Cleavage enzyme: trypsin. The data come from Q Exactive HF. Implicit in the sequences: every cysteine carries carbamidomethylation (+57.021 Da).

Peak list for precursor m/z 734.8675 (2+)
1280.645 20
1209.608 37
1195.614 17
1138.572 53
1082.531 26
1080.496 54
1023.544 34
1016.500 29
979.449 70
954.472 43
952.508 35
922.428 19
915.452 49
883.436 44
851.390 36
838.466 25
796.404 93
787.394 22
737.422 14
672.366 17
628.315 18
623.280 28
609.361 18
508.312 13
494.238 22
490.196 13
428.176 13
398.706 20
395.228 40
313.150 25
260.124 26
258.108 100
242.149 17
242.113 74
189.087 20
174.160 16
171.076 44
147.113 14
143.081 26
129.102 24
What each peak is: 242.113 is b(3)-H2O; 1138.572 is y(10); 171.076 is b(2)-H2O; 395.228 is y(3); 1209.608 is y(11); 952.508 is y(8); 1023.544 is y(9); 260.124 is b(3); 313.150 is b(4)-H2O; 838.466 is y(7); 129.102 is y(1)-H2O; 1280.645 is y(12); 189.087 is b(2); 609.361 is y(5); 147.113 is y(1); 737.422 is y(6); 508.312 is y(4); 428.176 is b(5)-H2O
Candidate: STAADANTQTITFK
Confidence: confident
Mods: none | Formula: C62H101N17O24 | Error: -0.1 ppm | Share of listed intensity explained: 41% | Bonds covered: 11 of 13 | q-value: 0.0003 | Measured neutral mass: 1467.720 Da | Residues whose order the peaks leave open: S1-T2, T12-F13
Probably mixed in: AADMTGADIEAM[Oxidation]TR, 2+, precursor 734.82. Ions: 143.081 is b(2); 258.108 is b(3); 490.196 is b(5); 494.238 is y(4); 623.280 is y(5); 851.390 is y(7); 922.428 is y(8); 979.449 is y(9); 1080.496 is y(10)